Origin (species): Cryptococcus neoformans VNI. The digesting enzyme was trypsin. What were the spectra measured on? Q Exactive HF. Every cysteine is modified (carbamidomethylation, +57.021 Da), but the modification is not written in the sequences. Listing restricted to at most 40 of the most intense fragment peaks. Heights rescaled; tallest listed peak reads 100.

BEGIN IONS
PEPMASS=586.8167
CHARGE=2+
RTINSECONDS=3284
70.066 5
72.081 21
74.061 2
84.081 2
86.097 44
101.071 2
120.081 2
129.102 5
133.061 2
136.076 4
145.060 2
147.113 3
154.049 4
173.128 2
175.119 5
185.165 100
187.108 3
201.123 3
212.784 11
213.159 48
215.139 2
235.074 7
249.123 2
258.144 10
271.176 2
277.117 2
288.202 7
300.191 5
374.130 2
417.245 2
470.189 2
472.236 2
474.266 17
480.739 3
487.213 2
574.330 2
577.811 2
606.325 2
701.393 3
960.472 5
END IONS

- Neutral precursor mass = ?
  1171.619 Da, where the mass equals 2 times (m/z − 1.00728).

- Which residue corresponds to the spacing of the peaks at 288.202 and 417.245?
  The gap amounts to 129.043; the matching residue is glutamate (E) at residue mass 129.043.

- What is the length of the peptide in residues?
  11 residues.

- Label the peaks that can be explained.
  175.119	y1 +R
288.202	y2 +I
417.245	y3 +E
474.266	y4 +G
701.393	y6 +NI
960.472	y9 +SGD
480.739	y9++
213.159	b2 +LV
300.191	b3 +S
472.236	b5 +GD
271.176	y2-NH3
185.165	a2
577.811	prec-H2O++
145.060	internal SG
187.108	internal VS
374.130	internal SGDN
72.081	imm V
86.097	imm L/I

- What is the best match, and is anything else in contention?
  LVSGDNIGEIR
Match probability: 0.99

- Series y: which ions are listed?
  y1, y2, y3, y4, y6 and y9.